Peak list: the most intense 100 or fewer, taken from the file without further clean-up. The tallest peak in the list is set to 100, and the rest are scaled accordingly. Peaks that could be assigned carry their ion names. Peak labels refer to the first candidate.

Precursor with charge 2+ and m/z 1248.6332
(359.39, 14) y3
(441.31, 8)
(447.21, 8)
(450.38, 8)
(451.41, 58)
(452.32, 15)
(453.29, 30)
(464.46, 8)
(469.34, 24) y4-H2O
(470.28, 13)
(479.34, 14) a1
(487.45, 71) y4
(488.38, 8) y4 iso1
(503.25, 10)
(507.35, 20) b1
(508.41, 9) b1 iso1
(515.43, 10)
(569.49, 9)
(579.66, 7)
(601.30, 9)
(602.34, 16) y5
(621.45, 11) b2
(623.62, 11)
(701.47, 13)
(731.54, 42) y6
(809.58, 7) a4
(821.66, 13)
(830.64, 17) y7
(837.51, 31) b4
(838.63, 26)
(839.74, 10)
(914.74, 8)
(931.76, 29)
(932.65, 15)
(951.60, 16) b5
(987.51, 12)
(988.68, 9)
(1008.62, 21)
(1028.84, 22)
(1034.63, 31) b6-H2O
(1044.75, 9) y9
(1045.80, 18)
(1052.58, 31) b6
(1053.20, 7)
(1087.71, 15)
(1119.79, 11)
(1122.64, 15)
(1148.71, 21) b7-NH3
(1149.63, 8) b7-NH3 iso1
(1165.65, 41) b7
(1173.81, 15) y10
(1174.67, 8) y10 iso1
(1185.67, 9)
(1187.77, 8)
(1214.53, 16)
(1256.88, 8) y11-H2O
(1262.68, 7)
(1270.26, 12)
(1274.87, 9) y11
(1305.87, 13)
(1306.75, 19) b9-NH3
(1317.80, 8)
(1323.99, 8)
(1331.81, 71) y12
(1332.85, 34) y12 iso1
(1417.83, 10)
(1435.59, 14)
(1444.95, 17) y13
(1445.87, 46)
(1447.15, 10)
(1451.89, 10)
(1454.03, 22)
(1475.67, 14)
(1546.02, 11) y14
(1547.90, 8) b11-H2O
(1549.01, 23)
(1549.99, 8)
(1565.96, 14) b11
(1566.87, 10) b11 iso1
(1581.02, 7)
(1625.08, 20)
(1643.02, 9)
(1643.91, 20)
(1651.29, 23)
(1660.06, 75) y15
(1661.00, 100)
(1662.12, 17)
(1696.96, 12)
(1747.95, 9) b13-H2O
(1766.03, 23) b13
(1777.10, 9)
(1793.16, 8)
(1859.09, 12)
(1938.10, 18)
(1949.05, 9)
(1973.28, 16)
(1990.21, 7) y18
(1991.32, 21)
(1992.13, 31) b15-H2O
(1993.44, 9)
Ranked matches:
#1 (itraq8)-W(ox)NTDNTLGTEITVEDQLAR: 0.90
Modified residues: an iTRAQ 8-plex tag on the N-terminus and oxidation on W1
Chemical formula: C99[13C]7H170N29[15N]O39
Theoretical neutral mass: 2495.2447 Da
Share of listed intensity explained: 45%
Backbone bonds with an ion: 15 of 18
Protein match: Non-selective voltage-gated ion channel VDAC1 (Vdac1, Q9Z2L0)
Protein positions: 75-93
Precursor neutral mass: 2495.252 Da

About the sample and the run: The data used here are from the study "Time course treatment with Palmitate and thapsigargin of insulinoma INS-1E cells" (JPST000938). Sample species: Rattus rattus. Conditions of this sample: material: INS-1E insulinoma cells; strain: INS-1E. Cleaved with trypsin. Fragmentation: CID; instrument: LTQ Orbitrap Velos. Fragment m/z values are accurate only to about 0.5.